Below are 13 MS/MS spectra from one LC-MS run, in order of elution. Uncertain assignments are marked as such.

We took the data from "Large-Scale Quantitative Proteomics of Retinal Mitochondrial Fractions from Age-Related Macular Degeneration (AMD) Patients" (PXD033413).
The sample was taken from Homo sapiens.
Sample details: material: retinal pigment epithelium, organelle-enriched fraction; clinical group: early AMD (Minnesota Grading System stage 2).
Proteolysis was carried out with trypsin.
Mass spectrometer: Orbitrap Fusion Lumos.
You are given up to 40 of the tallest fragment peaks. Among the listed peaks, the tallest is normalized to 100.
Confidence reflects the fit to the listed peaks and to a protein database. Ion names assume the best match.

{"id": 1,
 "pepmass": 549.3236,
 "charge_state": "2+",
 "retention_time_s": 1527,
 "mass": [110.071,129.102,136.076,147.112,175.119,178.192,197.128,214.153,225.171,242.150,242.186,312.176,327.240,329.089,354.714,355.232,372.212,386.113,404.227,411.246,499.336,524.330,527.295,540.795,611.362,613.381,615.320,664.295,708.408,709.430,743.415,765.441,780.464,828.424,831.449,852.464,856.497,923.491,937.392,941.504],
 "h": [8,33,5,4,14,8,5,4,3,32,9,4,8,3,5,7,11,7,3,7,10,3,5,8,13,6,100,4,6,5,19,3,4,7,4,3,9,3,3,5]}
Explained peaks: 175.119 (y1), 214.153 (a3), 242.150 (b3), 242.186 (int LK), 327.240 (a4), 355.232 (b4), 372.212 (y7^2), 615.320 (y6), 743.415 (y7), 856.497 (y8)
Rank 1: AGLLKPQTGGR
Estimated confidence: 90%
Mods: none | Elemental formula: C47H84N16O14 | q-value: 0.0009

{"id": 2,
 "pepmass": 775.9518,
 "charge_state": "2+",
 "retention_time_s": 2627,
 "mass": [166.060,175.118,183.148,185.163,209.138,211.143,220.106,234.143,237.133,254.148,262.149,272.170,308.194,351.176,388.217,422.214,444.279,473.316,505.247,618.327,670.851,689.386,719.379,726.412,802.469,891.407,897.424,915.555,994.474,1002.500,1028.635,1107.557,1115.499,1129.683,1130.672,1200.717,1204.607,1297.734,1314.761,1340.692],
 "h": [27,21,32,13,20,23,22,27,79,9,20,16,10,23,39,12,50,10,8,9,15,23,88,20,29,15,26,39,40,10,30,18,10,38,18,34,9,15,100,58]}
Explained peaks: 175.118 (y1), 209.138 (a2), 237.133 (b2), 351.176 (b3), 422.214 (b4), 473.316 (y4), 505.247 (b5-18), 618.327 (b6-18), 689.386 (y6), 726.412 (y13^2), 802.469 (y7), 915.555 (y8), 1028.635 (y9), 1129.683 (y10), 1200.717 (y11), 1297.734 (y12-17), 1314.761 (y12)
Rank 1: VHNATLILSEGLKR
Estimated confidence: 99%
Mods: none | Elemental formula: C68H119N21O20 | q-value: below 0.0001
Probably co-isolated: IPPLQADKEDPISK [z=2] - 211.143 (b2), 234.143 (y2), 308.194 (b3), 444.279 (y4), 1002.500 (y9), 1107.557 (b10), 1204.607 (b11), 1340.692 (y12)

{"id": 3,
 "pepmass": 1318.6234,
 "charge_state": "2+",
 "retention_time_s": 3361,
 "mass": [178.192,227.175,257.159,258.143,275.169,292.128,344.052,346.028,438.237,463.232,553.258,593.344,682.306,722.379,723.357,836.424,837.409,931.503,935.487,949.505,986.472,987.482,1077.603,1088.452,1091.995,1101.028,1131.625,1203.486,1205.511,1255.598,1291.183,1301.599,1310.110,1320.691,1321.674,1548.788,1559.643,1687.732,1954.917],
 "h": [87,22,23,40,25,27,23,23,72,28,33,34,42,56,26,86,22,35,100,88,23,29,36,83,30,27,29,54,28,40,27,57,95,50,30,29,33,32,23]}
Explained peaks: 227.175 (b2), 257.159 (y2-18), 258.143 (y2-17), 275.169 (y2), 292.128 (int YQ), 438.237 (y3), 553.258 (y4), 593.344 (b5), 682.306 (y5), 722.379 (b6), 836.424 (b7), 931.503 (b8-18), 949.505 (b8), 1077.603 (b9), 1088.452 (y8), 1203.486 (y9), 1310.110 (parent-17^2), 1320.691 (b11), 1548.788 (b13), 1559.643 (y12), 1687.732 (y13), 1954.917 (b16)
Rank 1: LLTQHENIKNEIDNYEEDYQK
Estimated confidence: 99%
Mods: none | Elemental formula: C114H174N30O42 | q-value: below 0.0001

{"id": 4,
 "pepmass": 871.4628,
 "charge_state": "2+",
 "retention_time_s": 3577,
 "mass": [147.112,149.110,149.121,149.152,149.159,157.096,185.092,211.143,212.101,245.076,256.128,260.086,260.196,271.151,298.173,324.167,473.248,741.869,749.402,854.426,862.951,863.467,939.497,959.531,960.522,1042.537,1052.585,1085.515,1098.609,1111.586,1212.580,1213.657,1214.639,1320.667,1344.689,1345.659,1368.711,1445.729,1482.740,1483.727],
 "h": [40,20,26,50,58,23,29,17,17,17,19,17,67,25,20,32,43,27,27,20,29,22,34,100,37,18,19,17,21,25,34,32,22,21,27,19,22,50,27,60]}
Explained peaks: 147.112 (y1), 260.196 (y2), 271.151 (b2), 741.869 (b12^2), 862.951 (parent-17^2), 939.497 (b8), 1052.585 (b9), 1482.740 (b12)
Rank 1: NRPSNKLEIWEDLK
Estimated confidence: 90%
Mods: none | Elemental formula: C77H124N22O24 | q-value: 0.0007
Probably co-isolated: SPLTMDQIRPNTELK [z=2] - 185.092 (b2), 1042.537 (b9), 1213.657 (y10), 1344.689 (y11), 1483.727 (b13)

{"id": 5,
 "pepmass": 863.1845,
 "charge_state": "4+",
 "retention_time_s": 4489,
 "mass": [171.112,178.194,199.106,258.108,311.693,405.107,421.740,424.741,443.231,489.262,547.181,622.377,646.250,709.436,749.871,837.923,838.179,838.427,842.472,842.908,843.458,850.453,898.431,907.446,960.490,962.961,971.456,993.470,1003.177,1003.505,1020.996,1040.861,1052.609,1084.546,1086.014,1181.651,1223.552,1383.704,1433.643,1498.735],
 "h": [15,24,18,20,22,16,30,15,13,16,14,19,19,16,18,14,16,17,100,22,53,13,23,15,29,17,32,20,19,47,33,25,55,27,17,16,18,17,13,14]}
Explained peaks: 171.112 (a2), 199.106 (b2), 311.693 (y5^2), 424.741 (y7^2), 443.231 (b4), 489.262 (y8^2), 622.377 (y5), 837.923 (y29^4), 838.179 (y29^4 13C), 838.427 (y29^4 13C2), 850.453 (y22^3), 960.490 (y8-17), 1003.177 (y26^3), 1003.505 (y26^3 13C), 1040.861 (y27^3), 1084.546 (y28^3)
Rank 1: TPMLEDVDEGGIRPWHLVKPSDEPEPPRPR
Estimated confidence: 60%
Other candidates: something unlisted 40%

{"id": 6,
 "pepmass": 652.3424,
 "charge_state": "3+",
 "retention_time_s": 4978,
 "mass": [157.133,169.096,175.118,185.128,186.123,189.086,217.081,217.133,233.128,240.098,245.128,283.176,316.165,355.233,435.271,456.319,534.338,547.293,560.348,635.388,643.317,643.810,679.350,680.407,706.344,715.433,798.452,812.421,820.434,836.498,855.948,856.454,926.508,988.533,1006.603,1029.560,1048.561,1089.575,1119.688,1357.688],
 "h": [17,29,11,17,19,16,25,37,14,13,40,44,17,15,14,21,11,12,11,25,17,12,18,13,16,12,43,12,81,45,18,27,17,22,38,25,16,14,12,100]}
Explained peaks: 169.096 (int PA), 175.118 (y1), 186.123 (int GK), 217.133 (a2), 245.128 (b2), 283.176 (int PGK), 316.165 (b3), 435.271 (y3), 534.338 (y4), 547.293 (y14^3), 635.388 (y5), 679.350 (y11^2), 798.452 (y6), 820.434 (y14^2), 855.948 (y15^2), 856.454 (y15^2 13C), 926.508 (y7), 1089.575 (y8), 1357.688 (y11)
Rank 1: FPAPGKPGNYQYTVFLR
Estimated confidence: 99%
Mods: none | Elemental formula: C94H135N23O23 | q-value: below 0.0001

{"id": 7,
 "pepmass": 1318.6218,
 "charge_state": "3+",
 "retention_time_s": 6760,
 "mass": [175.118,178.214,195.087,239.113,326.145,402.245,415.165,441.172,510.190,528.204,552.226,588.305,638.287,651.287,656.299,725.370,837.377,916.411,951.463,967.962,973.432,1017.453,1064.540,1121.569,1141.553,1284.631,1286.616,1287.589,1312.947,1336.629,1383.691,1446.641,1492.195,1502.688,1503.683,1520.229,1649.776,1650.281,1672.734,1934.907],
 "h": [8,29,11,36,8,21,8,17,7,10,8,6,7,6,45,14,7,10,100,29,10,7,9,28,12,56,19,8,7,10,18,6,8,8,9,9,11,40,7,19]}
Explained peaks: 175.118 (y1), 239.113 (b2), 326.145 (b3), 402.245 (y3), 415.165 (int PGME), 441.172 (b4), 510.190 (b5-18), 528.204 (b5), 552.226 (int PGMEH), 588.305 (y5), 638.287 (b6-18), 651.287 (int PGMEHV), 656.299 (b6), 725.370 (y6), 837.377 (y7-17), 916.411 (b8), 951.463 (y8), 967.962 (y17^2), 973.432 (b9), 1064.540 (y9), 1121.569 (y10), 1141.553 (y20^2), 1284.631 (y11), 1312.947 (parent-17^3), 1383.691 (y12), 1649.776 (y14), 1934.907 (y17)
Rank 1: THSDSKPYGPMSVGLDFSLPGMEHVYGIPEHADNLR
Estimated confidence: 99%
Mods: none | Elemental formula: C174H261N47O55S2 | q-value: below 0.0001

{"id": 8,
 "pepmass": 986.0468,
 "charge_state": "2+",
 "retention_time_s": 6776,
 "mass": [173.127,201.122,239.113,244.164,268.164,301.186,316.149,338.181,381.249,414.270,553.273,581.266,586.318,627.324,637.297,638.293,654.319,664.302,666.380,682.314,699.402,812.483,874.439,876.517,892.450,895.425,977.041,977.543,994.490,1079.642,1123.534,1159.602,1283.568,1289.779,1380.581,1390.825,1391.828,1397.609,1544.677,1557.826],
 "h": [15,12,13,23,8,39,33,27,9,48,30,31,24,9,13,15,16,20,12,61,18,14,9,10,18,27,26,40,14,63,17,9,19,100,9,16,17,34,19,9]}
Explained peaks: 173.127 (a2), 201.122 (b2), 239.113 (int HT), 244.164 (y2), 268.164 (int LPG), 301.186 (y3), 381.249 (int LPGI), 414.270 (y4), 553.273 (a5), 581.266 (b5), 586.318 (y6), 654.319 (a6), 664.302 (b6-18), 682.314 (b6), 699.402 (y7), 812.483 (y8), 874.439 (b8-18), 892.450 (b8), 977.041 (parent-18^2), 977.543 (parent-18^2 13C), 1079.642 (y11), 1159.602 (b11), 1289.779 (y13), 1390.825 (y14), 1391.828 (y14 13C), 1557.826 (b15)
Rank 1: SLQDHTPLPGIIIGDIGPK
Estimated confidence: 99%
Mods: none | Elemental formula: C89H147N23O27 | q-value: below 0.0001

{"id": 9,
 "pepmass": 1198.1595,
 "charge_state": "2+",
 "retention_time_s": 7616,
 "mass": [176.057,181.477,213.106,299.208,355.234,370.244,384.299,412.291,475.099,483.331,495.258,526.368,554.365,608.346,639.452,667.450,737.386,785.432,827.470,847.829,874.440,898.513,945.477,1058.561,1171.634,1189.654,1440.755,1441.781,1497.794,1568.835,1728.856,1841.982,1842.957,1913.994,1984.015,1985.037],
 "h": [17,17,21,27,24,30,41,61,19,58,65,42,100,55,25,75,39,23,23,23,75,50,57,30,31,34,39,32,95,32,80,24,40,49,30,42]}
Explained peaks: 299.208 (b3), 355.234 (int GLIA), 412.291 (b4), 483.331 (b5), 495.258 (y5), 526.368 (a6), 554.365 (b6), 608.346 (y6), 639.452 (a7), 667.450 (b7), 737.386 (y7), 827.470 (b8), 874.440 (y8), 898.513 (b9), 945.477 (y9), 1058.561 (y10), 1171.634 (y11), 1189.654 (parent-17^2), 1497.794 (y15), 1568.835 (y16), 1728.856 (y17), 1841.982 (y18), 1984.015 (y20)
Rank 1: KGLIAAIC(cam)AGPTALLAHEIGFGSK
Estimated confidence: 99%
Mods: carbamidomethylation on C8 | Elemental formula: C108H179N29O30S | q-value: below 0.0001

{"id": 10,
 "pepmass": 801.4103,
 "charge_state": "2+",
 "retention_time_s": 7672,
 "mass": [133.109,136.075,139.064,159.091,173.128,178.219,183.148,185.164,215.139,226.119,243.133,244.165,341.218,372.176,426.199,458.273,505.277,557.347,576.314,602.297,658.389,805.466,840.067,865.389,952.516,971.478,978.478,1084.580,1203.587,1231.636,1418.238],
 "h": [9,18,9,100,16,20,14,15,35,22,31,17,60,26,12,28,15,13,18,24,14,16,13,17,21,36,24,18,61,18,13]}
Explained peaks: 159.091 (Imm-W), 185.164 (a2), 505.277 (y4), 576.314 (y5), 602.297 (y10^2), 865.389 (y7), 978.478 (y8), 1203.587 (y10)
Rank 1: VLWPQLC(cam)EALNMK
Estimated confidence: 90%
Mods: carbamidomethylation on C7 | Elemental formula: C72H116N18O19S2 | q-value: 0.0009

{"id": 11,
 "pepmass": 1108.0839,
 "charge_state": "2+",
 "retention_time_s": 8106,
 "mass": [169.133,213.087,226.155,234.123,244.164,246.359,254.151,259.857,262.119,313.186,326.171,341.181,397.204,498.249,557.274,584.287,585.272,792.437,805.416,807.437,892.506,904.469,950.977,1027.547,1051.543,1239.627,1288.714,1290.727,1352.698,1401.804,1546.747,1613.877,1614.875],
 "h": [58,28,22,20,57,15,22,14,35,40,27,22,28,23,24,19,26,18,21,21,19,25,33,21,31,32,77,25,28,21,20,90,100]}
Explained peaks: 226.155 (y2-18), 234.123 (a2), 244.164 (y2), 254.151 (int GPV), 262.119 (b2), 326.171 (int PDL), 341.181 (int SGPV), 397.204 (int LPEG), 584.287 (b6-18), 585.272 (b6-17), 807.437 (y15^2), 892.506 (y8), 1288.714 (y12), 1401.804 (y13), 1613.877 (y15), 1614.875 (y15 13C)
Rank 1: NFSGPVPDLPEGITVAYTIPK
Estimated confidence: 90%
Mods: none | Elemental formula: C103H159N23O31 | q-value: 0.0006

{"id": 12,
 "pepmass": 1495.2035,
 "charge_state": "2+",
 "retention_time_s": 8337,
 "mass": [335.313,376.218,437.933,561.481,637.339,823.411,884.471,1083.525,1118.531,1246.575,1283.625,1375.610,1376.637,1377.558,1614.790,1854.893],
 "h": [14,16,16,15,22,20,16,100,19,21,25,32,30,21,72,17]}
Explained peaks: 376.218 (y4), 637.339 (y6), 823.411 (y7), 1083.525 (y9), 1118.531 (b9), 1246.575 (b10), 1283.625 (y11), 1375.610 (b11), 1614.790 (y14), 1854.893 (y16-17)
Rank 1: LEKDMQEMLQEPSFSLPYWNFATGK
Estimated confidence: 90%
Mods: none | Elemental formula: C136H201N31O41S2 | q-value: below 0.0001

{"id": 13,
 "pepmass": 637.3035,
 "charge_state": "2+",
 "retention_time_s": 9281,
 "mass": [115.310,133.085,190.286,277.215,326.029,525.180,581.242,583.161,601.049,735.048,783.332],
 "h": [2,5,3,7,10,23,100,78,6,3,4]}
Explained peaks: 581.242 (y4)
Rank 1: NTYKSVQMM(ox)R
Estimated confidence: 30%
Other candidates: NTYKSVQM(ox)MR 30%; something unlisted 40%